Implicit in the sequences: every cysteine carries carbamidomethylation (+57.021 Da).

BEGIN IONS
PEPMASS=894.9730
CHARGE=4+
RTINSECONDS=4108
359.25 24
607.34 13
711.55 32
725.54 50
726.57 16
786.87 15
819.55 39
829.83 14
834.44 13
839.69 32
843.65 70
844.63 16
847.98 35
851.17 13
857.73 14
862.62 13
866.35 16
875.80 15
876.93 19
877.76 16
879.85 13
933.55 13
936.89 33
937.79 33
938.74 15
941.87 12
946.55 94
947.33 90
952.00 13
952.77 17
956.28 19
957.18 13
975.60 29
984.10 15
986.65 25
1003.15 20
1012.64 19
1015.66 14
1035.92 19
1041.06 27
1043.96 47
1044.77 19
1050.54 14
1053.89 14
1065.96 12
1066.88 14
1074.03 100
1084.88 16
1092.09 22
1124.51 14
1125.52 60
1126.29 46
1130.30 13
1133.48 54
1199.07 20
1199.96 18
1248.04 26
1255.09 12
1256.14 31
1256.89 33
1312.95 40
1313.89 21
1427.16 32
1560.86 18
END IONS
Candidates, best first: {"GVISKILPEEDMPYLPDGTPIDIMLNPLGVPSR": 0.90}
Modified residues: none; Monoisotopic mass: 3575.8619 Da; Precursor mass error: +0.3 ppm; Explained intensity: 36%; Bonds covered: 12 of 32; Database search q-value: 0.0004; Species: Bacillus subtilis; Observed mass: 3575.863 Da
Fragment ions: 359.25 is y3 | 711.55 is b7 | 725.54 is y7 | 726.57 is y7 isotope | 839.69 is y8 | 843.65 is b15++ | 946.55 is y18++ | 952.77 is y9 | 1003.15 is y19++ | 1066.88 is b10 | 1084.88 is y20++ | 1133.48 is y21++ | 1199.07 is y22++ | 1248.04 is b23++ | 1256.14 is y23++ | 1312.95 is b12 | 1313.89 is b12 isotope | 1427.16 is b26++

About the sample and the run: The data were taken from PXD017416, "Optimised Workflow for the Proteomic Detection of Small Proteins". Sample organism: Bacillus subtilis subsp. subtilis str. 168. Conditions of this sample: strain: 168 trp+; material: cells (intracellular proteins); extract: Arg-C digest; method: LTQ Orbitrap Elite, CID. Ions fragmented via CID. Fragment m/z values are accurate only to about 0.5.